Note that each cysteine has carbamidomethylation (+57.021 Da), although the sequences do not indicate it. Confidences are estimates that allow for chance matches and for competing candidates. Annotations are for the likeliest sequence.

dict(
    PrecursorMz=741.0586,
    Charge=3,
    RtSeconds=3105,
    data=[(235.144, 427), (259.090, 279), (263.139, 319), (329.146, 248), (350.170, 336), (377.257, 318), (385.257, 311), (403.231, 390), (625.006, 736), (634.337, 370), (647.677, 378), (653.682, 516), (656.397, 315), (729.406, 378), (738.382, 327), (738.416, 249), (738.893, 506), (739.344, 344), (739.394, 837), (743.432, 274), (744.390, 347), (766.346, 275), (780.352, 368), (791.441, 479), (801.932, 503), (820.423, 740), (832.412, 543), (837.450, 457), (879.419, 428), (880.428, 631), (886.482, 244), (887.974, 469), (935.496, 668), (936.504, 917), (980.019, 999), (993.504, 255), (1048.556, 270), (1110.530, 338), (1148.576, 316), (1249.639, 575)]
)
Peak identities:
* 377.26 = y6^2
* 801.93 = y14^2
* 837.45 = y15^2 +A
* 887.97 = y16^2 +T
* 936.50 = y17^2 +P
* 980.02 = y18^2 +S
* 653.68 = y18^3
* 263.14 = b2 +VY
* 350.17 = b3 +S
* 235.14 = a2
Shortlist: {"VYSPTASQADVFSDIRPLVR": "90%"}
Calculated mass: 2220.1539 Da; Error: +0.0 ppm; Bonds covered: 6 of 19; Residues whose order the peaks leave open: V1-Y2, S7-D14, I15-R20

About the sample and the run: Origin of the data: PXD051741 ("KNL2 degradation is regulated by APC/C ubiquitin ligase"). The material is from Arabidopsis thaliana. Sample details: extract: IgG bead affinity purification, in-gel tryptic digest. The digestion used trypsin. Tandem mass spectra were obtained on maXis.